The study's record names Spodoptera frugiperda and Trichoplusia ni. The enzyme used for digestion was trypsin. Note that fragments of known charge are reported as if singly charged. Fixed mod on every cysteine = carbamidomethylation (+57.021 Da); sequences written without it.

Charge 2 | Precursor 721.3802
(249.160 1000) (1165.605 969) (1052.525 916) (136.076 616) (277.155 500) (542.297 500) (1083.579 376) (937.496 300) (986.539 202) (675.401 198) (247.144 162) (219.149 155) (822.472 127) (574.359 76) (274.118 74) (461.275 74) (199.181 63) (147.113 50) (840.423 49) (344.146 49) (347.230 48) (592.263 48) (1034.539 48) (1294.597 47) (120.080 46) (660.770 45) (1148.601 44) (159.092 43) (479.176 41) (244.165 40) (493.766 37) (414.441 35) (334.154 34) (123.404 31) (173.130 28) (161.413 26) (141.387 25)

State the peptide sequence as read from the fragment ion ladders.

The 2+ precursor at m/z 721.3802 corresponds to a neutral mass of 1440.746 Da.

Beginning at water plus a proton (19.018), read the y ions from the C-terminus:
y1 147.113: +128.095 = K
y3 347.230: +200.117 = a gap that may be L/I + S, or T + V (this step gives no order)
y4 461.275: +114.045 = N
y5 574.359: +113.084 = L/I
y6 675.401: +101.042 = T
y7 822.472: +147.071 = F
y8 937.496: +115.024 = D
y9 1052.525: +115.029 = D
y10 1165.605: +113.080 = L/I
Subtracting the last y ion from MH+: 276.15 = a gap that may be L/I + Y (this step gives no order)

Reading, N- to C-terminus: [gap 276.15]LDDFTLN[gap 200.117]K (unresolved stretches are given as masses). L is written for L/I.

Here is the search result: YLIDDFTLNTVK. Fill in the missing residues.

- YL: calculated 276.147, observed 276.15
- TV: calculated 200.116, observed 200.117
Whole peptide: calculated 1440.750 Da, measured 1440.746.

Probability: 99%
Peak labels: 120.080 imm F, 136.076 imm Y, 147.113 y1, 249.160 a2, 277.155 b2, 344.146 int. IDD, 347.230 y3, 461.275 y4, 479.176 int. DDFT, 574.359 y5, 675.401 y6, 822.472 y7, 937.496 y8, 1052.525 y9, 1148.601 y10-NH3, 1165.605 y10